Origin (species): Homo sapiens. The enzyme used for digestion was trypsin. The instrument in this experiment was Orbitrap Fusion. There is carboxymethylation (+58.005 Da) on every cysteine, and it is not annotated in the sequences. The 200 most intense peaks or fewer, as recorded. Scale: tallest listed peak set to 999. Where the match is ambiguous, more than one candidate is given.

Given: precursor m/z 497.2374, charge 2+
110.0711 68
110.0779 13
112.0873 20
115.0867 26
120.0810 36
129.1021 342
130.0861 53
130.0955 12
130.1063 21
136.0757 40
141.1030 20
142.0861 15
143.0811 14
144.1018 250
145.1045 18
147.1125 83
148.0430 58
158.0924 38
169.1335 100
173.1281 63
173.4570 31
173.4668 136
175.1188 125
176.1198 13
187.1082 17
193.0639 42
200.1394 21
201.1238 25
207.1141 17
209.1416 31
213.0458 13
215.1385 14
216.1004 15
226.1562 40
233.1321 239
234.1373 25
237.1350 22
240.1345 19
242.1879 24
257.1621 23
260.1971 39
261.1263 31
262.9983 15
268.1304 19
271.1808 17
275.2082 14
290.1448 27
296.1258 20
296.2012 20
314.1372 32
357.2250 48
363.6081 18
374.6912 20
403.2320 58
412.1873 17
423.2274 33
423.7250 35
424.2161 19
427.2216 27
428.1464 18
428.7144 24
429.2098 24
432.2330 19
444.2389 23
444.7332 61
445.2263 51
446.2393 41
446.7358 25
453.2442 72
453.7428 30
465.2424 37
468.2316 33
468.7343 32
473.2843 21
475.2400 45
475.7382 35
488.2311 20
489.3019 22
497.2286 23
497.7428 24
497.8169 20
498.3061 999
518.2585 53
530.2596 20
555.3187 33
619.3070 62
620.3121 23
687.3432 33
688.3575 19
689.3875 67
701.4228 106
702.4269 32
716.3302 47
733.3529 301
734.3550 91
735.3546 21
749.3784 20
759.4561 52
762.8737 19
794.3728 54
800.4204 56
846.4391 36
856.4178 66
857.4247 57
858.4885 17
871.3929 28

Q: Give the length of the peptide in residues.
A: 8 amino acid residues.

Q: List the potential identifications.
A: M(ox)INTDLS(fo)R (90%)

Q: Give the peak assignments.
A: 175.1188 -> y(1)+ +R, 290.1448 -> y(2)+ +S(fo), 403.2320 -> y(3)+ +L, 518.2585 -> y(4)+ +D, 619.3070 -> y(5)+ +T, 733.3529 -> y(6)+ +N, 846.4391 -> y(7)+ +I, 423.7250 -> y(7)++, 261.1263 -> b(2)+ +M(ox)I, 158.0924 -> y(1)-NH3+, 716.3302 -> y(6)-NH3+, 233.1321 -> a(2)+, 465.2424 -> parent-CH4SO++, 488.2311 -> parent-H2O++, 112.0873 -> imm R-NH3, 234.1373 -> a(2)+ isotope, 620.3121 -> y(5)+ isotope, 734.3550 -> y(6)+ isotope, 735.3546 -> y(6)+ 2nd isotope

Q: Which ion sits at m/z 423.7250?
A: m/z: 423.7250 | Ion: y(7)++ | Description: the last 7 residues (INTDLSR), charge 2+

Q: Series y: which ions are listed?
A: y1, y2, y3, y4, y5, y6 and y7.

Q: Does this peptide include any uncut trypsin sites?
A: Missed cleavages: none.

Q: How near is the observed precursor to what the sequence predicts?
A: Theory gives m/z 497.2371; the error is then +0.6 ppm.